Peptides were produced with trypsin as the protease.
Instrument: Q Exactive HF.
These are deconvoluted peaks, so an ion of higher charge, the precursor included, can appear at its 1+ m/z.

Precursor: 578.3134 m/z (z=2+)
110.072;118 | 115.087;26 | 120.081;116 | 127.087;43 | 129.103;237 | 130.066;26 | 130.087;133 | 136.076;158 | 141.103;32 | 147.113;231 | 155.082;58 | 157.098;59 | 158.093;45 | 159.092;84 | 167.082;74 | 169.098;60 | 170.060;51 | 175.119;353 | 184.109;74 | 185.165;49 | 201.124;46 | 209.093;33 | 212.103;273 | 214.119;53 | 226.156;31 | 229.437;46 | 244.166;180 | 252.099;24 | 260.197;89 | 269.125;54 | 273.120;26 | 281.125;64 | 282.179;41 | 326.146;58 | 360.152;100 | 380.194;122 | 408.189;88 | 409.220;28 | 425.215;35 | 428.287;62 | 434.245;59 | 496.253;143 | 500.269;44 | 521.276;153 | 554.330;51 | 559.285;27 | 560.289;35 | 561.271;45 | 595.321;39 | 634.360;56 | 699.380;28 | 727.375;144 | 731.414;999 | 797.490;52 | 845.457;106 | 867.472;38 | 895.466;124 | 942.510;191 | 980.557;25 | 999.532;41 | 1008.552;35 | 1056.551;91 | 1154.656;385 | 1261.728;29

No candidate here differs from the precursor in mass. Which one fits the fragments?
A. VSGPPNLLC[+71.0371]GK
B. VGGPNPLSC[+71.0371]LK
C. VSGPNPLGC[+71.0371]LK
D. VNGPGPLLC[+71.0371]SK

B, peptide VGGPNPLSC[+71.0371]LK. Matched b and y ions per candidate: 2 for A, 14 for B, 4 for C and 9 for D.

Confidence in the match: 90%
What each peak is: 147.113 = y1+ | 260.197 = y2+ | 434.245 = y3+ | 521.276 = y4+ | 634.360 = y5+ | 731.414 = y6+ | 845.457 = y7+ | 942.510 = y8+ | 999.532 = y9+ | 500.269 = y9++ | 1056.551 = y10+ | 157.098 = b2+ | 214.119 = b3+ | 425.215 = b5+ | 130.087 = y1-NH3+ | 408.189 = b5-NH3+ | 129.103 = a2+ | 127.087 = int GP-CO | 155.082 = int GP | 184.109 = int PN-CO | 201.124 = int LS | 212.103 = int PN | 269.125 = int GPN | 326.146 = int GGPN